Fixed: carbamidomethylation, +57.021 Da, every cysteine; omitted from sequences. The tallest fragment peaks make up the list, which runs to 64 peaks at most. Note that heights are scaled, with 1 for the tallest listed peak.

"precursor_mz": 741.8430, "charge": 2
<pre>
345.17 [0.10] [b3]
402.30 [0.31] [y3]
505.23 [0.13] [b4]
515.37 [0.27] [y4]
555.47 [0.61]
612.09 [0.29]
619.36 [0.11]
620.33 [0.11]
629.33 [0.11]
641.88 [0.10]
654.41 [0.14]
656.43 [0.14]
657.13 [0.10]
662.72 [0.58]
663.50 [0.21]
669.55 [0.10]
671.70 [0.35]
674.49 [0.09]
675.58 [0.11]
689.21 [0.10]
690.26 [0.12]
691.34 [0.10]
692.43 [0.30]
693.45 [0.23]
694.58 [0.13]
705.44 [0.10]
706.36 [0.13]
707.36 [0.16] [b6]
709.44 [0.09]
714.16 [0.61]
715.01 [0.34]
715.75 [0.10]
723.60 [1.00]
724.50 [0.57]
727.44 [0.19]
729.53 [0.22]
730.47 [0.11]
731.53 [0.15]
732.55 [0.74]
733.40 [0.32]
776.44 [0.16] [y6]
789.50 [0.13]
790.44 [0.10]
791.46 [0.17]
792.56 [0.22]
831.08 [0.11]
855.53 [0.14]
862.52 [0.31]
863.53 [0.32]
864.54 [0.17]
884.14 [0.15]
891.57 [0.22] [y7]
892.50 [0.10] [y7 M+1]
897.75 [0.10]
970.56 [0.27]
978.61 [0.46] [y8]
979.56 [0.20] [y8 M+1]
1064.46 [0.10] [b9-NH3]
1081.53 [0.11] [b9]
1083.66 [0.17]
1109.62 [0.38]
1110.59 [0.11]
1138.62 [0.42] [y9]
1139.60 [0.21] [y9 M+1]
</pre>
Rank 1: TGWCSDNFINIR
How sure: confident, 99%
PTMs: only the fixed ones | Theoretical neutral mass: 1481.6721 Da | Precursor error: -0.5 ppm | Backbone bonds with an ion: 6 of 11 | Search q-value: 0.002 | Organism: Chlamydomonas reinhardtii | Observed mass: 1481.671 Da

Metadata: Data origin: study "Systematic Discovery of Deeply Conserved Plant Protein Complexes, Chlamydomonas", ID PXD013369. Species of origin: Chlamydomonas reinhardtii. Native lysis (liquid N2 grinding, freeze-thaw, NP40 buffer, sonication) or CelLytic PN nuclear extraction; SEC (BioSep-SEC-s4000) or mixed-bed ion exchange (PolyWAX-PolyWAX-PolyCAT); trypsin digestion (SP3 or in solution); C18 desalting; 75 min topspeed CID LC-MS/MS on Orbitrap Fusion or Fusion Lumos. Experimental condition: run type: fraction series; strain: UTEX 2337 (cell wall-less); material: whole cells; extract: nuclear extract (CelLytic PN kit); method: size exclusion fractionation (BioSep-SEC-s4000), Orbitrap Fusion; fraction: 27. Protein digestion was performed with trypsin. Fragment m/z values are accurate only to about 0.5.